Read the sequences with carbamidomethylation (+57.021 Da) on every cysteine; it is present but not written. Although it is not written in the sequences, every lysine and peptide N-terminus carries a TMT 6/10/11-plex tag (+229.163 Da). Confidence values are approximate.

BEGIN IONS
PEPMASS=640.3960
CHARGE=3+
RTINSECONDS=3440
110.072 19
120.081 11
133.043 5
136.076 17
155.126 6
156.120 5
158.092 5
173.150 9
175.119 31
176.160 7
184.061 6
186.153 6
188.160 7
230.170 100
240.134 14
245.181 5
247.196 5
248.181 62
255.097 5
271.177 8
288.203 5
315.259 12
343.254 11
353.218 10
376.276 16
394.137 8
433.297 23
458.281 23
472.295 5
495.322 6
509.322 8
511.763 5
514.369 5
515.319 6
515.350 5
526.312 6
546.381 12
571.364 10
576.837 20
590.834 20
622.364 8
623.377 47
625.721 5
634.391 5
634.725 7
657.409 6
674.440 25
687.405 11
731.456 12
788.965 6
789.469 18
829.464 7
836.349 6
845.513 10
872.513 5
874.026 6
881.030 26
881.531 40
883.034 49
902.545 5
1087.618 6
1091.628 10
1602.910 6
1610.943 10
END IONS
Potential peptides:
* LDTTKLDQLGK | high
Formula: C77[13C]12H154N17[15N]3O25; Theoretical neutral mass: 1918.1708 Da; Precursor error: -2.4 ppm; Explained intensity: 40%; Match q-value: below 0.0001; Neutral mass: 1918.166 Da; Order taken from the database: T3-K5
Annotated peaks:
y_1: 376.28
y_2: 433.30
y_3: 546.38
y_4: 674.44
y_5: 789.47
y_6: 902.55
y_9++: 731.46
y_10++: 788.97
y_10+++: 526.31
b_1: 343.25
b_2: 458.28
b_5++: 509.32
b_7++: 623.38
b_8++: 687.41
y_4-NH3: 657.41
a_1: 315.26
precursor-H2O+++: 634.39
precursor-NH3+++: 634.73
whole tag: 230.17

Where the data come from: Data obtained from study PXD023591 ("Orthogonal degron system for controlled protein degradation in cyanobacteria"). The sample material stems from Synechococcus elongatus PCC 7942 = FACHB-805. The study installs and optimizes an orthogonal degron system for inducible, controlled protein degradation in the cyanobacterium Synechococcus elongatus PCC 7942. Proteome-wide effects were assessed by TMT-labelled quantitative proteomics comparing uninduced cultures with cultures induced for 2 h and 4 h, three replicates each, all multiplexed in one run. Sample conditions: strain: PCC 7942; method: TMT labelling, nanoLC-MS/MS Q Exactive HF-X, HCD DDA; mixed conditions: uninduced, 2 h induced, 4 h induced degron system (3 replicates each). The peptides result from digestion with trypsin.